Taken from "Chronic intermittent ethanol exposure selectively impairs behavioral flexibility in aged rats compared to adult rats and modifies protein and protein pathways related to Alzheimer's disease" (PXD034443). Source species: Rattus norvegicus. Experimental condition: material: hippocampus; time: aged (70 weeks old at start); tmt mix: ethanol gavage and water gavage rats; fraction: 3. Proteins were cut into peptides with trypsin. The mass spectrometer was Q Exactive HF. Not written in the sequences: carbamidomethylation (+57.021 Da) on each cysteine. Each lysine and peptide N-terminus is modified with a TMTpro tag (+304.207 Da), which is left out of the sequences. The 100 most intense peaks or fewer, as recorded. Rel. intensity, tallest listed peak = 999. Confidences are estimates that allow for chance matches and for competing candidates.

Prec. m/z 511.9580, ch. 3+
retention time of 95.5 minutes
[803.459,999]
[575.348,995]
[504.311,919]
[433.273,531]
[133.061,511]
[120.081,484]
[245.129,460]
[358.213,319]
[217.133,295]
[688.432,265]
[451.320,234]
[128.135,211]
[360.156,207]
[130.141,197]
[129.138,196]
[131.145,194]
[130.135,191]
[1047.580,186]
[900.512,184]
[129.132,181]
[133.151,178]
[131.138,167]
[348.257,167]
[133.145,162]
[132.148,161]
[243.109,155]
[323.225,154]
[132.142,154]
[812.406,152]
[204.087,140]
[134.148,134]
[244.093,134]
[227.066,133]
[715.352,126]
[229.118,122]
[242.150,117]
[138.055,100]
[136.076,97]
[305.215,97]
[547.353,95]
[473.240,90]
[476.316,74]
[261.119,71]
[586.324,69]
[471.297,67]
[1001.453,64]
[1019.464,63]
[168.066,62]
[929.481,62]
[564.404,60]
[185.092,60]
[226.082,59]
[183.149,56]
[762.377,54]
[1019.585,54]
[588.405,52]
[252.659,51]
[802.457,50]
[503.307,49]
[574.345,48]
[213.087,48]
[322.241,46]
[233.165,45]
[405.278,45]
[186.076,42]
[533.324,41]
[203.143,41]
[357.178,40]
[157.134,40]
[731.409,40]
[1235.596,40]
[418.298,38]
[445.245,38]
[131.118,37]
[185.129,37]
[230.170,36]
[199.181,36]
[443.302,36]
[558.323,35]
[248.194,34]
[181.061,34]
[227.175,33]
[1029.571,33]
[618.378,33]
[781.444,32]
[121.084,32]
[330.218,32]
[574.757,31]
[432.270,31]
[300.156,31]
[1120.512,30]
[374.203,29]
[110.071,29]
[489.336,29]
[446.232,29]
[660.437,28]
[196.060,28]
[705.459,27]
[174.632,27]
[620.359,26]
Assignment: QAALDPFILQN, probability 99%
Chemical formula: C64[13C]7H113N15[15N]2O20
Calculated mass: 1532.8523 Da
Mass error: -0.1 ppm
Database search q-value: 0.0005
Source protein: Receptor-type tyrosine-protein phosphatase zeta (Ptprz1, Q62656)
Residues: 209-219
Taxon: Rattus norvegicus
Precursor neutral mass: 1532.852 Da
Labelled peaks: {"120.081": "immonium F", "121.084": "immonium F iso1", "128.135": "reporter", "129.132": "reporter", "129.138": "reporter", "130.135": "reporter", "130.141": "reporter", "131.138": "reporter", "131.145": "reporter", "132.142": "reporter", "132.148": "reporter", "133.145": "reporter", "133.151": "reporter", "134.148": "reporter", "157.134": "int. AL-CO", "185.092": "int. DP-CO", "185.129": "int. AL", "199.181": "int. IL-CO", "213.087": "int. DP", "217.133": "int. PF-CO", "227.175": "int. IL", "229.118": "int. LD", "242.150": "int. LQ", "243.109": "y2-H2O", "244.093": "y2-NH3", "245.129": "int. PF", "261.119": "y2", "300.156": "int. ALD", "305.215": "tag ion", "357.178": "y3-NH3", "358.213": "int. PFI", "360.156": "int. DPF", "374.203": "y3", "405.278": "a1", "433.273": "b1", "471.297": "int. PFIL", "473.240": "int. LDPF", "476.316": "a2", "504.311": "b2", "547.353": "a3", "558.323": "b3-NH3", "575.348": "b3", "660.437": "a4", "688.432": "b4", "731.409": "y6", "803.459": "b5", "900.512": "b6", "1019.585": "a7", "1029.571": "b7-H2O", "1047.580": "b7"}